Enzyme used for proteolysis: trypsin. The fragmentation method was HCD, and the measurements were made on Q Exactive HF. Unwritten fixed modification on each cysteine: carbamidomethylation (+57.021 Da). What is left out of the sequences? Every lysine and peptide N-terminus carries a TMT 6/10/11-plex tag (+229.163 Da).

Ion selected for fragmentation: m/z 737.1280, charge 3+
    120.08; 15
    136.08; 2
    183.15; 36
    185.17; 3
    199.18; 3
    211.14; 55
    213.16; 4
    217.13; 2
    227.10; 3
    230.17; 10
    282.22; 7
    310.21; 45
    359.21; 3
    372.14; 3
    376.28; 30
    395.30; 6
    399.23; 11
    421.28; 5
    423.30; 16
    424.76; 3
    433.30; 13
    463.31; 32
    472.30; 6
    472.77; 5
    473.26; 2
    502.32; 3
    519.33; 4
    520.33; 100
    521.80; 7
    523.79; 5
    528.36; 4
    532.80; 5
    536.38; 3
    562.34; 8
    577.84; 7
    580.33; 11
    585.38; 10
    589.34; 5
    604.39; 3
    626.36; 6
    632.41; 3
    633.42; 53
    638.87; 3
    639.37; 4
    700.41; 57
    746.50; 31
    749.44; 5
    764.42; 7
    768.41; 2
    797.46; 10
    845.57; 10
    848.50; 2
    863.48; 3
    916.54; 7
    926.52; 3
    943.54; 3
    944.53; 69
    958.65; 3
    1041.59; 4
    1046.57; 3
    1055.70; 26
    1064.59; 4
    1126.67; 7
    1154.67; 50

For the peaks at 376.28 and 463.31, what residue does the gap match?
Measured gap 87.03 versus residue mass 87.03: a match to serine (S).

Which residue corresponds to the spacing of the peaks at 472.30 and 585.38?
It works out to 113.08, which fits leucine or isoleucine (L/I) (residue mass 113.08).

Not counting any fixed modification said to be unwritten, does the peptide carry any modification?
None to report.

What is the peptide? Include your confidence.
ELIDPFPIPLVIIGSK - high

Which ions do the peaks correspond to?
376.28 is y1 | 463.31 is y2 | 520.33 is y3 | 633.42 is y4 | 746.50 is y5 | 845.57 is y6 | 958.65 is y7 | 1055.70 is y8 | 528.36 is y8^2 | 359.21 is b1 | 472.30 is b2 | 585.38 is b3 | 700.41 is b4 | 797.46 is b5 | 944.53 is b6 | 1041.59 is b7 | 1154.67 is b8 | 502.32 is y3-H2O | 926.52 is b6-H2O | 916.54 is a6 | 1126.67 is a8 | 183.15 is internal PI-CO | 185.17 is internal LV-CO | 211.14 is internal PI | 213.16 is internal LV | 310.21 is internal PLV | 421.28 is internal PIPL | 423.30 is internal IPLV | 536.38 is internal PLVII | 120.08 is F immonium | 230.17 is whole tag

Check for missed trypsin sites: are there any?
None present.

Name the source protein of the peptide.
Cytoplasmic dynein 2 light intermediate chain 1 (Dync2li1, Q6AY43), residues 172 to 187.

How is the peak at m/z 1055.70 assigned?
That's y8 at m/z 1055.70, in other words the last 8 residues (PLVIIGSK), charge 1+.